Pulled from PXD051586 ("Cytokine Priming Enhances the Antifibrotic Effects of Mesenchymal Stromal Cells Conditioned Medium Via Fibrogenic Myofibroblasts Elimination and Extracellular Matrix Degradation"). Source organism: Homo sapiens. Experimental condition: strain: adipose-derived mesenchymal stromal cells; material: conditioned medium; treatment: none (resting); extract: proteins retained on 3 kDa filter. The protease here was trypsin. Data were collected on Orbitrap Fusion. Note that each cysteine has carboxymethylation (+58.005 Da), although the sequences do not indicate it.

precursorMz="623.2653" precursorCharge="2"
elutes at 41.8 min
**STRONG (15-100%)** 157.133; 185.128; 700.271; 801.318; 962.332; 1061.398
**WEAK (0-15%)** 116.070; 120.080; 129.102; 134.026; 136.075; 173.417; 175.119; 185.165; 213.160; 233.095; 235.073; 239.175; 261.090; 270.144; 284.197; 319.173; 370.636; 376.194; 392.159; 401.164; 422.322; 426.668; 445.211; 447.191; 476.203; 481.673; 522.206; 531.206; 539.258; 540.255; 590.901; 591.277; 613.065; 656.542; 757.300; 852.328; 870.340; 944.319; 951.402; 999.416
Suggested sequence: ALVCTCYGGSR
Match probability: 99%
Molecular formula: C50H80N14O19S2 | Precursor error: -0.4 ppm | Cleavages seen: 8 of 10 | Species: Homo sapiens | Order taken from the database: A1-L2, G9-S10
Peak labels: 136.075 = immonium Y, 157.133 = a(2), 175.119 = y(1), 185.128 = b(2), 185.165 = internal LV-CO, 213.160 = internal LV, 233.095 = internal VC-CO, 261.090 = internal VC, 284.197 = b(3), 319.173 = y(3), 376.194 = y(4), 392.159 = y(7)-H2O^2+, 401.164 = y(7)^2+, 445.211 = b(4), 481.673 = y(8)^2+, 522.206 = y(9)-H2O^2+, 531.206 = y(9)^2+, 539.258 = y(5), 700.271 = y(6), 801.318 = y(7), 852.328 = b(7)-H2O, 870.340 = b(7), 944.319 = y(8)-H2O, 962.332 = y(8), 1061.398 = y(9)